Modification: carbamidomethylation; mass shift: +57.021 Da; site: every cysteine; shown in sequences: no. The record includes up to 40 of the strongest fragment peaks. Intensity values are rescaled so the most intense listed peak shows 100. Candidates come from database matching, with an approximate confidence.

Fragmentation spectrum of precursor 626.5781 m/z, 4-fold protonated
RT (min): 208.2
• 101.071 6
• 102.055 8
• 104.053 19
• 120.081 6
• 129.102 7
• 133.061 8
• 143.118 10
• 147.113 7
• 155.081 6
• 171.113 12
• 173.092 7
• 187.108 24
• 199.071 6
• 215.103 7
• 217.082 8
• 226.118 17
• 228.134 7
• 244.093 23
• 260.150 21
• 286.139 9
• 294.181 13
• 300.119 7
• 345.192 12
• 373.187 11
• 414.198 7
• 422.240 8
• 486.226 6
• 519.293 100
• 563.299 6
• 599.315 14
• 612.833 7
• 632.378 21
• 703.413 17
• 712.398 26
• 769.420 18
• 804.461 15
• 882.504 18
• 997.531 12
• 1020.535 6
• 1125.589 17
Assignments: immonium Q at 101.07 | immonium E at 102.06 | immonium M at 104.05 | immonium F at 120.08 | y1-H2O at 129.10 | internal-IG-CO at 143.12 | y1 at 147.11 | internal-PG at 155.08 | internal-IG at 171.11 | internal-TA at 173.09 | a2 at 187.11 | internal-SE-H2O at 199.07 | b2 at 215.10 | internal-SE at 217.08 | internal-PGA at 226.12 | internal-QV at 228.13 | internal-DQ at 244.09 | y5²⁺ at 260.15 | internal-GLD at 286.14 | y2 at 294.18 | internal-PGAF at 373.19 | internal-GLDQ at 414.20 | y4 at 422.24 | b4 at 486.23 | y5 at 519.29 | b10²⁺ at 563.30 | b5 at 599.32 | b11²⁺ at 612.83 | y6 at 632.38 | y7 at 703.41 | b6 at 712.40 | b7 at 769.42 | y8 at 804.46 | b8 at 882.50 | b9 at 997.53 | y10 at 1020.54 | b10 at 1125.59
Candidate peptides:
1. DVDRIIGLDQVAGMSETALPGAFK: high
Precursor mass error: +1.8 ppm
Explained intensity: 95%
Cleavages seen: 17 of 23
From protein: Myosin-9 (MYH9, P35579)
Position in protein: 614-637
Neutral mass: 2502.283 Da
Order taken from the database: D1-V2, D3-R4, A12-M14, S15-E16, G21-A22

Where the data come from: Sample species: Homo sapiens. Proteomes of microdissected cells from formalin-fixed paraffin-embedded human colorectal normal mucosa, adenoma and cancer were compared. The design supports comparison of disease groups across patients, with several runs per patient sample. Digestion: trypsin. The method of fragmentation was HCD.